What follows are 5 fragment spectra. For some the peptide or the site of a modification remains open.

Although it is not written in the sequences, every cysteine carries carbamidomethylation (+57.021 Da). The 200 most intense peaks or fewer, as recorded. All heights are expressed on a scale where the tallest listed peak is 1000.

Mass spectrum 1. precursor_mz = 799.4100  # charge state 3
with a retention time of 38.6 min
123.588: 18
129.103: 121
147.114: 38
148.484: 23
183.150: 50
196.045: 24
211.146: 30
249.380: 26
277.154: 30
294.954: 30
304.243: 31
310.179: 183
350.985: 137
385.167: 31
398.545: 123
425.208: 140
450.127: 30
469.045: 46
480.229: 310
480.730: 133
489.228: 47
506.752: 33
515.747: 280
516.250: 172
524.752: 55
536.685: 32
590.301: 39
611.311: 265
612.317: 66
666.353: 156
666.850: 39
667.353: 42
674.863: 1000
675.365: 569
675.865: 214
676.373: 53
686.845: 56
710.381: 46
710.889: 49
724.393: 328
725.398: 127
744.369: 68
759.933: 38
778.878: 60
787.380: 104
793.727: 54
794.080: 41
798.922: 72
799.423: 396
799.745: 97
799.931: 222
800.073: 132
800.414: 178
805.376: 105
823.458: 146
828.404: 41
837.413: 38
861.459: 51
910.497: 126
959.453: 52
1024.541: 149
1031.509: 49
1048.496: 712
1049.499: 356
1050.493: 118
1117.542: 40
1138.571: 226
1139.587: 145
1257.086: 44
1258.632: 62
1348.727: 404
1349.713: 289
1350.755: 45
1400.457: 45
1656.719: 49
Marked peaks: y1 = 147.114, y2 = 310.179, y3 = 425.208, y5 = 611.311, y6 = 724.393, y7 = 823.458, y8 = 910.497, y9 = 1024.541, y10 = 1138.571, y12 = 1348.727, y12++ = 674.863, y13++ = 710.381, b11++ = 489.228, b12 = 1048.496, b12++ = 524.752, b14 = 1258.632, b15++ = 686.845, b17++ = 787.380, y1-H2O = 129.103, y12-NH3++ = 666.353, b11-H2O = 959.453, b11-H2O++ = 480.229, b12-H2O++ = 515.747, b17-NH3++ = 778.878, b18-NH3++ = 828.404, parent-NH3+++ = 793.727, internal PI-CO = 183.150, internal PI = 211.146, b11-H2O++ isotope = 480.730, b12-H2O++ isotope = 516.250, y5 isotope = 612.317, y12-NH3++ isotope = 666.850, y12-NH3++ 2nd isotope = 667.353, y12++ isotope = 675.365, y12++ 2nd isotope = 675.865, y12++ 3rd isotope = 676.373, y13++ isotope = 710.889, y6 isotope = 725.398, b12 isotope = 1049.499, b12 2nd isotope = 1050.493
Top hit: SGVKTSGSEGSAPINNSVISVDYK (90%)
Mods: none; Molecular formula: C101H166N28O39; Error: +9.0 ppm; Cleavages seen: 11 of 23; Taxon: Homo sapiens

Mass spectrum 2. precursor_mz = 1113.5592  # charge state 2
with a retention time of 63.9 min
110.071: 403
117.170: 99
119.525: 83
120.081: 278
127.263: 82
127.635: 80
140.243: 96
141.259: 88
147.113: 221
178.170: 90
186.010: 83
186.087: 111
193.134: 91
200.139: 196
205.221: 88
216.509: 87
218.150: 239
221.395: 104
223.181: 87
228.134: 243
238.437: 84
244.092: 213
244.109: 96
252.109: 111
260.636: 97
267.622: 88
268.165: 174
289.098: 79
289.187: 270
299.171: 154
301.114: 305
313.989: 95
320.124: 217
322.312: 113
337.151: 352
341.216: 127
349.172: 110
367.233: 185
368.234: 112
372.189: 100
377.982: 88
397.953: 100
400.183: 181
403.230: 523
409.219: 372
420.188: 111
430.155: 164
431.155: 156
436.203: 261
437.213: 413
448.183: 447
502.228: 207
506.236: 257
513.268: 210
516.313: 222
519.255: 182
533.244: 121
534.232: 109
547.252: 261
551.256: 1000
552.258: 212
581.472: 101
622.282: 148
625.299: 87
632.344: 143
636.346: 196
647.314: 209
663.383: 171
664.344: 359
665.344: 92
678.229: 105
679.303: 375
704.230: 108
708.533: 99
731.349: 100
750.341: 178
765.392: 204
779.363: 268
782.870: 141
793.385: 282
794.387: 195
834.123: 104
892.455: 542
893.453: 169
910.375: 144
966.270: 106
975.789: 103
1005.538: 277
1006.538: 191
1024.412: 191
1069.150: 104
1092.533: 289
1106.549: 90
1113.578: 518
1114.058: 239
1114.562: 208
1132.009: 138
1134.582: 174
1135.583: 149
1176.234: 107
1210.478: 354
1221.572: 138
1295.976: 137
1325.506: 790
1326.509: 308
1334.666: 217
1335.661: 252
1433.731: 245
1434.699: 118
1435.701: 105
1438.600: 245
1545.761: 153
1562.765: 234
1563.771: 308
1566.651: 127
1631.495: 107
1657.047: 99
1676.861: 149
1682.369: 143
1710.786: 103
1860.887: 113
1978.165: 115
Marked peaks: y1 = 147.113, y2 = 218.150, y3 = 289.187, y4 = 403.230, y5 = 516.313, y6 = 663.383, y10 = 1092.533, y11 = 1221.572, y12 = 1334.666, y13 = 1433.731, y14 = 1562.765, b4 = 437.213, b5 = 551.256, b6 = 664.344, b7 = 793.385, b8 = 892.455, b9 = 1005.538, b10 = 1134.582, b13 = 1434.699, b15 = 1710.786, y2-H2O = 200.139, y14-NH3 = 1545.761, b5-H2O = 533.244, b5-NH3 = 534.232, b6-NH3 = 647.314, a4 = 409.219, a6 = 636.346, a7 = 765.392, internal INA = 299.171, internal EGN = 301.114, internal EGNE = 430.155, imm(H) = 110.071, imm(F) = 120.081, b5 isotope = 552.258, b6 isotope = 665.344, b7 isotope = 794.387, b8 isotope = 893.453, b9 isotope = 1006.538, b10 isotope = 1135.583, y12 isotope = 1335.661, b13 isotope = 1435.701, y14 isotope = 1563.771
Top hit: LGEHNIEVLEGNEQ[Deamidated]FINAAK (90%); or LGEHNIEVLEGN[Deamidated]EQFINAAK (5%)
The peaks do not settle the modification site.
Mods: deamidation on Q14; Molecular formula: C97H152N26O34; Error: +3.3 ppm; Cleavages seen: 14 of 19

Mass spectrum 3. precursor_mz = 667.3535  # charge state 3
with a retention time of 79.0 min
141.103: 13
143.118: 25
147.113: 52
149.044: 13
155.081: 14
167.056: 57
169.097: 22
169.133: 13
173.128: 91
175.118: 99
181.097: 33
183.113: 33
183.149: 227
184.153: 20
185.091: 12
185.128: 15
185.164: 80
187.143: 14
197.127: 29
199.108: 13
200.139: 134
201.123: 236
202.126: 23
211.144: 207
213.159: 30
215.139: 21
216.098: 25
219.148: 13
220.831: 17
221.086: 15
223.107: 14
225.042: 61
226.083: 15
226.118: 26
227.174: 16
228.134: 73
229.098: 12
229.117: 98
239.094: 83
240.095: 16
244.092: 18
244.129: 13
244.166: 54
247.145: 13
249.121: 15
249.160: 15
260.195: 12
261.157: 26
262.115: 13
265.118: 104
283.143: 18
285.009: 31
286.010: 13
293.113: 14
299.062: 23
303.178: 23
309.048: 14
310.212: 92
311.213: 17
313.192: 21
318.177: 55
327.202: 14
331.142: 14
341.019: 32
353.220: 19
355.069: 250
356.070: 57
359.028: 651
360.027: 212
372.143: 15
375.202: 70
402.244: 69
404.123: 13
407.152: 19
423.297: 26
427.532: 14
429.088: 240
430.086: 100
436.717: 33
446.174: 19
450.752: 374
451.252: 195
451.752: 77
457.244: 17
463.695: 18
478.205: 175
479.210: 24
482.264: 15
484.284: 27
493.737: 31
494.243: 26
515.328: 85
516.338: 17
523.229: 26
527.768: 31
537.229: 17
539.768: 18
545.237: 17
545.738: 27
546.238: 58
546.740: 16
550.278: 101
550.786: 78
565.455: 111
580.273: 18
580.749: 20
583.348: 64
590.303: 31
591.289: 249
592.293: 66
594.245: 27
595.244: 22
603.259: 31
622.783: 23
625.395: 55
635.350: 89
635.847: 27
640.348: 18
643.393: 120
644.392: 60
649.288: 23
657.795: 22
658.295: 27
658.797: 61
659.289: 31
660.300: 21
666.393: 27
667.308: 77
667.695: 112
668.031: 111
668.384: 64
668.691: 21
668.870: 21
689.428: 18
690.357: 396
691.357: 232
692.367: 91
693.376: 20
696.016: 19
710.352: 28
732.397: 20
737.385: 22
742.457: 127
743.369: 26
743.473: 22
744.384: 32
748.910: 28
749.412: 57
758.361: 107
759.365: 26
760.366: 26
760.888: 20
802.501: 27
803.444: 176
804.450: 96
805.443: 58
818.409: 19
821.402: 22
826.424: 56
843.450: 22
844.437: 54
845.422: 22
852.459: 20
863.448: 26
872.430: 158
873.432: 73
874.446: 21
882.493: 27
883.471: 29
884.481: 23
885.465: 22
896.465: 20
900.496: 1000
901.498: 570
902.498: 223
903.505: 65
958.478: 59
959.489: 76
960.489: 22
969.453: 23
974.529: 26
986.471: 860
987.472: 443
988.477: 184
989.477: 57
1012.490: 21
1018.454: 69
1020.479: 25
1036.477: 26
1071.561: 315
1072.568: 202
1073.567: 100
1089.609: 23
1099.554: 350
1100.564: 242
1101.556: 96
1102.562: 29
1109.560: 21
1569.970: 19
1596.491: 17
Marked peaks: y1 = 147.113, y2 = 261.157, y3 = 318.177, y4 = 478.205, y5 = 591.289, y6 = 690.357, y7 = 803.444, y8 = 900.496, y8++ = 450.752, b2 = 229.117, b4 = 484.284, b5 = 583.348, b7 = 872.430, b7++ = 436.717, b8 = 986.471, b8++ = 493.737, b9 = 1099.554, b9++ = 550.278, y2-NH3 = 244.129, y8-NH3 = 883.471, b8-NH3 = 969.453, b10-NH3++ = 590.303, a2 = 201.123, a7 = 844.437, a8 = 958.478, a9 = 1071.561, internal IP-CO = 183.149, internal LV-CO = 185.164, internal NI-CO = 200.139, internal IP = 211.144, internal LV = 213.159, internal EN-CO = 216.098, internal EN-H2O = 226.083, internal NI = 228.134, internal EN = 244.092, internal PIV = 310.212, internal LCG = 331.142, internal CEN = 404.123, internal IPIV = 423.297, internal PIVLCG = 640.348, internal IP-CO isotope = 184.153, a2 isotope = 202.126, internal PIV isotope = 311.213, y8++ isotope = 451.252, y8++ 2nd isotope = 451.752, y4 isotope = 479.210, b8++ isotope = 494.243, y5 isotope = 592.293, y6 isotope = 691.357, y6 2nd isotope = 692.367, y6 3rd isotope = 693.376, y7 isotope = 804.450, b7 isotope = 873.432, y8-NH3 isotope = 884.481, y8 isotope = 901.498, y8 2nd isotope = 902.498, y8 3rd isotope = 903.505, a8 isotope = 959.489, a8 2nd isotope = 960.489, b8 isotope = 987.472, b8 2nd isotope = 988.477, b8 3rd isotope = 989.477, a9 isotope = 1072.568, a9 2nd isotope = 1073.567, b9 isotope = 1100.564
Top hit: DLVRVCENIPIVLCGNK with an M+1 precursor (90%)
Mods: only the fixed ones; Molecular formula: C85H147N25O26S2; Cleavages seen: 13 of 16; Taxon: Homo sapiens

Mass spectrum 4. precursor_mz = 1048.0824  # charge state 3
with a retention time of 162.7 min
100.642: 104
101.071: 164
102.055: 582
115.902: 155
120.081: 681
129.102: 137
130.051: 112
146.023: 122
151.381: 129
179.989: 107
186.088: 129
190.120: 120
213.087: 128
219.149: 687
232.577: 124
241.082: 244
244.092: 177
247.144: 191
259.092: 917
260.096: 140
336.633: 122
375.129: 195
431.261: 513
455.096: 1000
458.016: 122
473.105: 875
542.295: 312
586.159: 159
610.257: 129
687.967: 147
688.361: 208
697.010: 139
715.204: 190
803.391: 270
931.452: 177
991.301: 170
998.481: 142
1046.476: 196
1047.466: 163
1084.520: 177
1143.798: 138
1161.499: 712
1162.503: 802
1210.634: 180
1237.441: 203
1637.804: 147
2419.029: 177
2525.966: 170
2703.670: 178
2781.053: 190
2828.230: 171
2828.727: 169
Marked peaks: y4 = 431.261, y6 = 688.361, y7 = 803.391, y8 = 931.452, y9 = 1046.476, y10 = 1161.499, b2 = 247.144, b10 = 1237.441, y1-H2O = 129.102, y5-NH3 = 542.295, a2 = 219.149, imm(Q) = 101.071, imm(E) = 102.055, imm(F) = 120.081, y10 isotope = 1162.503
Top hit: FVEEEDDDEEEEEENLDDQDEQGNLK with an M+1 precursor (60%); or FVEEEDDDEEEEEEN[Deamidated]LDDQDEQGNLK (30%)
The 1 Da shift has two readings: isotope or deamidation.
Taxon: Homo sapiens

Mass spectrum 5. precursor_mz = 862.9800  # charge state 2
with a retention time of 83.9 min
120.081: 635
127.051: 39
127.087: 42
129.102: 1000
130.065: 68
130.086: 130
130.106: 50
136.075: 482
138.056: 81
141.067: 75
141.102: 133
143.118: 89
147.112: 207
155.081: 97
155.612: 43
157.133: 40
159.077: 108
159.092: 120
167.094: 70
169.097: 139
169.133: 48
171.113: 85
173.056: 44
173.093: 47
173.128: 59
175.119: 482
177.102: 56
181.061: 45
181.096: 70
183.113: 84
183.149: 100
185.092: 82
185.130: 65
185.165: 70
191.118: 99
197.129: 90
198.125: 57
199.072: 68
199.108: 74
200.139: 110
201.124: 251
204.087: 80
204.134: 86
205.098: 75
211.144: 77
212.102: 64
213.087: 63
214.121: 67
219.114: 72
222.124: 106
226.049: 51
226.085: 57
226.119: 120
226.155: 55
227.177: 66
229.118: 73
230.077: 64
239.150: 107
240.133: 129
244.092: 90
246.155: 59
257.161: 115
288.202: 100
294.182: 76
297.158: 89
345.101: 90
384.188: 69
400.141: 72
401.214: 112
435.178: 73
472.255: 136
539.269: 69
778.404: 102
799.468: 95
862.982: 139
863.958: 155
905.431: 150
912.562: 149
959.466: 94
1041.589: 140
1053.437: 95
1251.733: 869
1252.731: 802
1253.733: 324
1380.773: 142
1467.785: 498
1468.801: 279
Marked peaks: y1 = 175.119, y3 = 401.214, y4 = 472.255, y7 = 799.468, y8 = 912.562, y9 = 1041.589, y11 = 1251.733, y12 = 1380.773, b2 = 257.161, y3-NH3 = 384.188, b2-H2O = 239.150, b2-NH3 = 240.133, y11 isotope = 1252.731, y11 2nd isotope = 1253.733
Top hit: KQSEPLEITLLAPER with an M+1 precursor (90%)
Mods: none; Molecular formula: C76H130N20O25; Cleavages seen: 9 of 14; Taxon: Homo sapiens

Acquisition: This one is from Homo sapiens. The proteins underwent trypsin digestion. Precursors were fragmented using HCD.